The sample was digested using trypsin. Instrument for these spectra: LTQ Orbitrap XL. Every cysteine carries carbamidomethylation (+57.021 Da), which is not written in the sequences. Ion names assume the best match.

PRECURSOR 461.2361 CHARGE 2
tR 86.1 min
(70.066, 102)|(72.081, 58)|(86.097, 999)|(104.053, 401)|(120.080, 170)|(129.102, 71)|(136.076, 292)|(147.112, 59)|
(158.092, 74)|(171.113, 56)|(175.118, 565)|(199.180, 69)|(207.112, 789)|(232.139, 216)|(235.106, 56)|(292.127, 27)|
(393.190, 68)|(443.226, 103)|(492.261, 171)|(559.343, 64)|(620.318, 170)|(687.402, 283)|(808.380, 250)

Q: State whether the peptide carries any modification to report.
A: No, none.

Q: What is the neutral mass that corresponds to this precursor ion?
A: Multiplying (m/z − 1.00728) by 2 gives a neutral mass of 920.458 Da.

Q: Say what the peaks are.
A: y1 +R = 175.12; y3 +MS = 393.19; y4 +V = 492.26; y5 +Q = 620.32; y7 +GM = 808.38; b2 +LG = 171.11; y1-NH3 = 158.09; V immonium = 72.08; L/I immonium = 86.10; M immonium = 104.05

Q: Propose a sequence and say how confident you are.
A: LGMQVMSR
Estimated confidence: 99%

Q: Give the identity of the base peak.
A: At m/z 86.097 the ion is L/I immonium, which denotes the immonium ion of leucine or isoleucine.